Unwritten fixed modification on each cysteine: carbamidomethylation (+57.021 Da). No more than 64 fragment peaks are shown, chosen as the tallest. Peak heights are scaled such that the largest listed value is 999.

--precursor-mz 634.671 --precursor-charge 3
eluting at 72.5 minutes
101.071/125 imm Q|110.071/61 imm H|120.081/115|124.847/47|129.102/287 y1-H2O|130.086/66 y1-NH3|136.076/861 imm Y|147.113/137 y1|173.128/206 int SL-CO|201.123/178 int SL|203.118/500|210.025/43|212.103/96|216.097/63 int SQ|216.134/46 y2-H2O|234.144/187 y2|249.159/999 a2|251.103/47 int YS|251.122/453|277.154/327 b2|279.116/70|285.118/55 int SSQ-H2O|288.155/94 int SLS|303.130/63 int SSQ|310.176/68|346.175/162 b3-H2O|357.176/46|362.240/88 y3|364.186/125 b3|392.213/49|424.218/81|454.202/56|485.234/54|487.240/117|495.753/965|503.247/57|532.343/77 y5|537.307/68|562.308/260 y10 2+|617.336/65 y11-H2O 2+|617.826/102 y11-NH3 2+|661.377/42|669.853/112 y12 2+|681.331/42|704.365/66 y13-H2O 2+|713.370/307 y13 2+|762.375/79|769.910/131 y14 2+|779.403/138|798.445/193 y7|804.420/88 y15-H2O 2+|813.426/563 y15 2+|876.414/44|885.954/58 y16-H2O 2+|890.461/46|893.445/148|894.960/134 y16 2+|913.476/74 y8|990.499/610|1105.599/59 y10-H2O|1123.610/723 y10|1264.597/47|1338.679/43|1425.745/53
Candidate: IYSLSSQPIDHEGIKSK (confidence 99%)
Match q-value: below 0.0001
Neutral mass: 1900.991 Da
Order taken from the database: S6-Q7, P8-I9, H11-E12, G13-I14
Likely also present: FMPNNQLNYK, 2+, precursor 634.81. Ions: b2 = 279.12, y2 = 310.18, y3 = 424.22, y6 = 779.40, y7 = 893.45, y8 = 990.50

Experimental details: The sample originates from Homo sapiens. Experimental condition: material: brain; extract: sarkosyl-insoluble fraction; clinical group: Parkinson's disease; method: label-free LC-MS/MS, Q Exactive Plus. Proteolysis: trypsin. Fragmentation method: HCD.